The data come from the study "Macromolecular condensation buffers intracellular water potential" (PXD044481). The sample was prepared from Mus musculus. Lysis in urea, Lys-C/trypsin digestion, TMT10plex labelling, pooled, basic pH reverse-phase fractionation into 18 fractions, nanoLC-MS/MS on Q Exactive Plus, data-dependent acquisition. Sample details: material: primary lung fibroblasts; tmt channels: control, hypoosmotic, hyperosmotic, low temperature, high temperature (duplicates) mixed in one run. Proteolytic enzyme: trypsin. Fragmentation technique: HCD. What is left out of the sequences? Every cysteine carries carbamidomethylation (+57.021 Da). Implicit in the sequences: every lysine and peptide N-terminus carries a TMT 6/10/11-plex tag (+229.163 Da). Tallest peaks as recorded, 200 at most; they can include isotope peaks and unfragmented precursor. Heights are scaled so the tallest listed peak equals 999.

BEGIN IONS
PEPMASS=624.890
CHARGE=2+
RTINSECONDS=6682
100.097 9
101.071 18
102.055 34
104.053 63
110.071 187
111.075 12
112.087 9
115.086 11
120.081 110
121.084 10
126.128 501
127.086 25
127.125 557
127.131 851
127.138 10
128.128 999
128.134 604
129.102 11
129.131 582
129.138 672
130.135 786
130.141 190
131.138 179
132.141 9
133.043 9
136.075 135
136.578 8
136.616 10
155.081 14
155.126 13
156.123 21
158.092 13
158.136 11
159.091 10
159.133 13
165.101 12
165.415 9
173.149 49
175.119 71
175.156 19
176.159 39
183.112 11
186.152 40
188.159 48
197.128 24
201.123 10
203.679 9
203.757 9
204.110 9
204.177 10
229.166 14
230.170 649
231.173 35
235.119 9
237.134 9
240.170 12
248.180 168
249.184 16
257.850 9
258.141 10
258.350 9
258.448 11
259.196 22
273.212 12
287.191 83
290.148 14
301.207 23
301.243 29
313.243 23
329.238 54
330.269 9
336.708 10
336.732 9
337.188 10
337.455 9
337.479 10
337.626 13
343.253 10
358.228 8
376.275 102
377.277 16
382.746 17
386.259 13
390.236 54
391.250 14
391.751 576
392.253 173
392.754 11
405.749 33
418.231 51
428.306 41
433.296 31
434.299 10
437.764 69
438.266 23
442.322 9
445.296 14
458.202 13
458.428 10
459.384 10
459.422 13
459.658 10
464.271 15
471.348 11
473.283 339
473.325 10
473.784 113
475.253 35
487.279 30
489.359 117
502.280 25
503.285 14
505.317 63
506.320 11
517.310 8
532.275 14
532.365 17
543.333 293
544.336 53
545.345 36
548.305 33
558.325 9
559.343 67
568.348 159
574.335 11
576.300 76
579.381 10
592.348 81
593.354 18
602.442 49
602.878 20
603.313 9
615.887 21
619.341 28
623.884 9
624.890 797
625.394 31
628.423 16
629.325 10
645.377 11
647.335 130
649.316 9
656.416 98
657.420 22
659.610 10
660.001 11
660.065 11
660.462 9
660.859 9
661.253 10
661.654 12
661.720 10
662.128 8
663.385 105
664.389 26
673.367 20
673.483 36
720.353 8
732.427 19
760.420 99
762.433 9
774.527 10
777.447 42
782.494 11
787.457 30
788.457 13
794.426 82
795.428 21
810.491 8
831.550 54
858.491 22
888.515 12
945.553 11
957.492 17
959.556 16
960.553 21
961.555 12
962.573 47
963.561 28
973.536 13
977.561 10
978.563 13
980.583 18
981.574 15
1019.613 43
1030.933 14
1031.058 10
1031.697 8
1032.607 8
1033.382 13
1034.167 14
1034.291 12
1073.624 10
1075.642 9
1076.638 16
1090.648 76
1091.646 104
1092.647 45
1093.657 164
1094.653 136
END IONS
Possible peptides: {"GMGTALKL": "99%"}
Mods: only the fixed ones
Monoisotopic mass: 1247.7677 Da
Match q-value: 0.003
Neutral mass: 1247.765 Da
Termini: one end was not made by the enzyme
Residues the ladder does not order: none
Identified fragments: 128.128 -> reporter ion; 127.131 -> reporter ion; 624.890 -> precursor++; 130.135 -> reporter ion; 129.138 -> reporter ion; 230.170 -> intact tag; 128.134 -> reporter ion; 129.131 -> reporter ion; 127.125 -> reporter ion; 126.128 -> reporter ion; 473.283 -> y7-NH3++; 130.141 -> reporter ion; 131.138 -> reporter ion; 647.335 -> b5+; 489.359 -> y2+; 473.784 -> y7-NH3++ M+1; 760.420 -> b6+; 287.191 -> b1+; 576.300 -> b4+; 559.343 -> b7++; 104.053 -> imm(M); 831.550 -> y6+; 390.236 -> a2+; 418.231 -> b2+; 602.442 -> y3+; 673.483 -> y4+; 475.253 -> b3+; 231.173 -> intact tag M+1; 548.305 -> a4+; 625.394 -> precursor++ M+1; 619.341 -> a5+; 259.196 -> a1+; 615.887 -> precursor-H2O++; 732.427 -> a6+; 945.553 -> y7-NH3+; 471.348 -> y2-H2O+; 774.527 -> y5+; 127.138 -> reporter ion; 629.325 -> b5-H2O+; 132.141 -> reporter ion M+1